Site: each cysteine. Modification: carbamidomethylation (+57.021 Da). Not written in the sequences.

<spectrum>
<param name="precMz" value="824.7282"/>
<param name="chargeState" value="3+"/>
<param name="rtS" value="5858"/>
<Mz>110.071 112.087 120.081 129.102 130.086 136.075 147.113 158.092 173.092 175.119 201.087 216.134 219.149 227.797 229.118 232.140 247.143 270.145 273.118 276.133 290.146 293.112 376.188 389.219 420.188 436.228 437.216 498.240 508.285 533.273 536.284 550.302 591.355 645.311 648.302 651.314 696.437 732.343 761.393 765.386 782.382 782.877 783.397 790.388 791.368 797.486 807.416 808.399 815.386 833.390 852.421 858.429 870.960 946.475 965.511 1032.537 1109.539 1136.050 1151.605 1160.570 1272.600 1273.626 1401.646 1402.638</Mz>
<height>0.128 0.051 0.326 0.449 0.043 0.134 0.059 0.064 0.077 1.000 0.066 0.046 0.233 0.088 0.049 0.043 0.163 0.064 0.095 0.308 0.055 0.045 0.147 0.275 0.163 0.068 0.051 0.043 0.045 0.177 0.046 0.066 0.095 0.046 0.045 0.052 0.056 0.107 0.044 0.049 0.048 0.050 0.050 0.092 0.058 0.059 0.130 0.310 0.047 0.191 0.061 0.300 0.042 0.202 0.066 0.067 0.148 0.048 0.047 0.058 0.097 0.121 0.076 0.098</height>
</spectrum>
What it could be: {"SKADEYYPEHTSVLSTIDFGGR": "90%"}
Formula: C109H162N28O38
Theoretical neutral mass: 2471.1605 Da
Precursor error: +0.9 ppm
Share of listed intensity explained: 41%
Bonds covered: 10 of 21
Protein: Rho GTPase-activating protein 5 (Arhgap5, P97393)
Position in protein: 44-65
Organism: Mus musculus
Order taken from the database: S1-K2, A3-Y7, P8-T11, S12-V13, T16-I17, F19-G20
Identified fragments:
ion	m/z
H immonium	110.071
R-NH3 immonium	112.087
F immonium	120.081
Y immonium	136.075
y1-NH3	158.092
y1	175.119
b2	216.134
y2	232.140
b3-NH3	270.145
y5++	276.133
int IDF	376.188
b7-H2O++	420.188
y4	436.228
int PEHTSV	651.314
y7	765.386
y15++	808.399
y8	852.421
y9	965.511
y11	1151.605

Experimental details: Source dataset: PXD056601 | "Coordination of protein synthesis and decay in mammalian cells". The sample is from Mus musculus. Peptides were produced with trypsin as the protease. The instrument in this experiment was Orbitrap Exploris 480; ions were fragmented by HCD.